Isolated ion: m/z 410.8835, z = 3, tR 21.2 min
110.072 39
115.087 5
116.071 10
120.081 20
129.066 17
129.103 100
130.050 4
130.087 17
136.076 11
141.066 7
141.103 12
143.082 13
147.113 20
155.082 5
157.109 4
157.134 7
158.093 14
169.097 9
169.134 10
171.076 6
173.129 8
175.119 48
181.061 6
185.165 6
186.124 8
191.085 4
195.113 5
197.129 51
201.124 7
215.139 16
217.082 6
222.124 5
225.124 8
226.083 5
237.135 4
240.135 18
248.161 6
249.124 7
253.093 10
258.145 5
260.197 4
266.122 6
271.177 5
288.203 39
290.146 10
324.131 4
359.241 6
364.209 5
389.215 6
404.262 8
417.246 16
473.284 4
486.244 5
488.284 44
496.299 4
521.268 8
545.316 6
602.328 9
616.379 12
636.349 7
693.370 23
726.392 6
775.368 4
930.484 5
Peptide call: ELQDEKAELR - 0.99
Modified residues: none
Monoisotopic mass: 1229.6252 Da
Error: +2.8 ppm
Matched intensity: 27%
Bonds covered: 5 of 9
Species: Mus musculus
Stretches of unproven order: E1-E5
Fragment matches: y1-H2O+ (157.109), y1-NH3+ (158.093), y1+ (175.119), a2+ (215.139), b2-H2O+ (225.124), y2-NH3+ (271.177), y2+ (288.203), y6-H2O++ (364.209), y3+ (417.246), y8-NH3++ (486.244), y4+ (488.284), y5+ (616.379)

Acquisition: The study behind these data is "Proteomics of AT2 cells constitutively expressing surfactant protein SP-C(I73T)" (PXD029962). Biological source: Mus musculus. Conditions of this sample: strain: C57BL/6J; material: isolated lung alveolar type 2 cells; genotype: Sftpc I73T knock-in (I73T/CreERT). Protease used: trypsin. The peptide ions were fragmented by HCD; the mass spectrometer was Q Exactive HF.